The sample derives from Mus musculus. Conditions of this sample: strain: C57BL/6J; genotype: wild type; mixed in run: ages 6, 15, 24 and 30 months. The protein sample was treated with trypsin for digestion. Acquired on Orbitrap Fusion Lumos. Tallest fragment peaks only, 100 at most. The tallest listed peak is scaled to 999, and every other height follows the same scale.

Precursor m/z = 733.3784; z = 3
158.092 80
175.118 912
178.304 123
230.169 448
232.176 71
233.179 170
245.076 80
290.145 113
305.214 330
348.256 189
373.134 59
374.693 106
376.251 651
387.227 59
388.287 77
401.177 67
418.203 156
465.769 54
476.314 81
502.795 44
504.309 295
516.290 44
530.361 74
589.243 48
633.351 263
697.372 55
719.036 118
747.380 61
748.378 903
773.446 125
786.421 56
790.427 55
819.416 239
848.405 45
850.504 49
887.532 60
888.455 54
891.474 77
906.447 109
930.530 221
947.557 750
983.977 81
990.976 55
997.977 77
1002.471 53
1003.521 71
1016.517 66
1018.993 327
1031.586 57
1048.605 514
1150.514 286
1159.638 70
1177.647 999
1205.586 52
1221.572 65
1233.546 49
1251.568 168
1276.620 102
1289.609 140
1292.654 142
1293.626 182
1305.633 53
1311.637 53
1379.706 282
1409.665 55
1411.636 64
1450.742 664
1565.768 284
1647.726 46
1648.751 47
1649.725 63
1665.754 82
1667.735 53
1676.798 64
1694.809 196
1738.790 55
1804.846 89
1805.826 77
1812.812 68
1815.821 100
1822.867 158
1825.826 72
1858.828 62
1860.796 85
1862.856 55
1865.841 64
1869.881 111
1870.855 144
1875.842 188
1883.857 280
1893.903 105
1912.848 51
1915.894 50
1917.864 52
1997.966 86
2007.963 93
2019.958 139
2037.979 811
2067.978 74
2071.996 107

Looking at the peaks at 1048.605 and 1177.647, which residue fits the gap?
A difference of 129.042 is observed; it matches glutamate (E), residue mass 129.043.

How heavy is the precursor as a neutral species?
The neutral mass is 2197.113 Da, from (m/z − 1.00728) × 3.

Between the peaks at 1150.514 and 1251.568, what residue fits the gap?
Observed difference: 101.054. Matching residue: threonine (T). Residue mass: 101.048.

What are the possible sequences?
[+304.2071]-AQEDASDETPK[+304.2071]QDR, very strong

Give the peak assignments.
y1-NH3 (158.09), y1 (175.12), ED internal (245.08), y2 (290.15), cleaved tag (305.21), a1 (348.26), QED internal (373.13), b1 (376.25), y3-NH3 (401.18), y3 (418.20), y5-NH3++ (465.77), a2 (476.31), b2 (504.31), y6-NH3++ (516.29), PK[+304.2071] internal (530.36), b3 (633.35), b4 (748.38), PK[+304.2071]QD internal (773.45), b5 (819.42), y4 (850.50), b6 (906.45), y5-NH3 (930.53), y5 (947.56), y6-NH3 (1031.59), y6 (1048.61), b8 (1150.51), y7-H2O (1159.64), y7 (1177.65), b9-H2O (1233.55), b9 (1251.57), y9 (1379.71), y10 (1450.74), y11 (1565.77), y12-H2O (1676.80), y12 (1694.81), y13-H2O (1804.85), y13 (1822.87)

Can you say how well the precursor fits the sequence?
Error in ppm: +1.2 (calculated m/z 733.3775).

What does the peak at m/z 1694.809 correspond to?
At m/z 1694.809: y12, corresponding to the last 12 residues (EDASDETPKQDR), charge 1+.